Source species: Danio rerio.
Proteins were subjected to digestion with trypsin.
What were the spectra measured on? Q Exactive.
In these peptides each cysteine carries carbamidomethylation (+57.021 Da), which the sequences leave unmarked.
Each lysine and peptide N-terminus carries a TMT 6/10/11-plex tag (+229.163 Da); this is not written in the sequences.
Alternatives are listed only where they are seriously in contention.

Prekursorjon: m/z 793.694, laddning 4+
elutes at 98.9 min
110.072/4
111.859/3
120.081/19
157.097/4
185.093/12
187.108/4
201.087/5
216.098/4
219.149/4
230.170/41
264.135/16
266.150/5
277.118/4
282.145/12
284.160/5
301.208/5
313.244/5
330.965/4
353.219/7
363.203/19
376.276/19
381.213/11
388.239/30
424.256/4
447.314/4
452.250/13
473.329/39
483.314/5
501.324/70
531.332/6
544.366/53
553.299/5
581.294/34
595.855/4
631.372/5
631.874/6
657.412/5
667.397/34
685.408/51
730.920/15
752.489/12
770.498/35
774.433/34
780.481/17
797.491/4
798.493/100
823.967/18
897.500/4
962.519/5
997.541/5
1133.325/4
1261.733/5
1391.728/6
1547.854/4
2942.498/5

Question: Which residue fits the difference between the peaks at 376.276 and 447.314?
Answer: The gap comes to 71.038. The residue that fits is alanine (A), residue mass 71.037.

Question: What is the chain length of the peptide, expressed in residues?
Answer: 25 amino acid residues.

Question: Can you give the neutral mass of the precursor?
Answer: The m/z less the proton mass (1.00728), all multiplied by 4, is 3170.747 Da.

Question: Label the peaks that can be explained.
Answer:
376.28  y1
447.31  y2
544.37  y3
531.33  y5++
595.86  y6++
1261.73  y7
631.37  y7++
730.92  y10++
1547.85  y11
774.43  y11++
823.97  y12++
897.50  y13++
997.54  y15++
301.21  b1
388.24  b2
501.32  b3
685.41  b5
798.49  b6
483.31  b3-H2O
667.40  b5-H2O
780.48  b6-H2O
473.33  a3
657.41  a5
770.50  a6
157.10  PS-CO internal
185.09  PS internal
187.11  SV internal
201.09  AE internal
216.10  SGA internal
264.14  PPS-H2O internal
266.15  PSV-H2O internal
277.12  EF internal
282.15  PPS internal
284.16  PSV internal
381.21  PPSV internal
452.25  PPSVA internal
581.29  PPSVAE internal
120.08  immonium F
230.17  whole tag
631.87  y7++ isotope

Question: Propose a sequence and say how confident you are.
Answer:
1. ASIPSLPPSVAEFVSGAAAECKPAK 99%

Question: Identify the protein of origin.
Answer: phosphoenolpyruvate carboxykinase (GTP) (pck2, Q6P3H6), residues 26 to 50.